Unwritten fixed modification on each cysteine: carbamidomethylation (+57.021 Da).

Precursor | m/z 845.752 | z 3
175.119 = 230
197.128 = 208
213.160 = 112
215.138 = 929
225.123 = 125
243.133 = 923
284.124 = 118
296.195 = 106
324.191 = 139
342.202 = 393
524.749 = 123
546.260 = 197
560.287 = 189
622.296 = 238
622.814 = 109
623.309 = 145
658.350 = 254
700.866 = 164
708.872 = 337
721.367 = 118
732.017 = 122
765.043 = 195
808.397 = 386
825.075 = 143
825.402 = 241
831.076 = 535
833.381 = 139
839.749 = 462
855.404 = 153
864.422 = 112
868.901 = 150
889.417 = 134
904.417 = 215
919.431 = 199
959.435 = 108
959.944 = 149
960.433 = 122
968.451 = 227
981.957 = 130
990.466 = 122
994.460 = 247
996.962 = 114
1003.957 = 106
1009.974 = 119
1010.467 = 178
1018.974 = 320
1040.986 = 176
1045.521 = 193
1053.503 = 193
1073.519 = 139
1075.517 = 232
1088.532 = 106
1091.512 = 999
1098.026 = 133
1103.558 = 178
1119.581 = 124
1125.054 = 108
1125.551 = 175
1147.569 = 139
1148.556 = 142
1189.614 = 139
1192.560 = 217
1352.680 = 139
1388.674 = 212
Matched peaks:
y1	175.119
y5	622.296
y6	721.367
y7	808.397
y9	994.460
y10	1091.512
y10(2+)	546.260
y11	1192.560
y8-18	919.431
parent-18(3+)	839.749
internal PGE	284.124
Leading candidate: DIVM[+15.9949]TQTAPSALVTPGESVSISCR [0.90]
Formula: C105H179N29O39S2
Observed mass: 2534.234 Da

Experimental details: Digested with trypsin. Note that the data were acquired on Orbitrap Fusion Lumos with HCD fragmentation.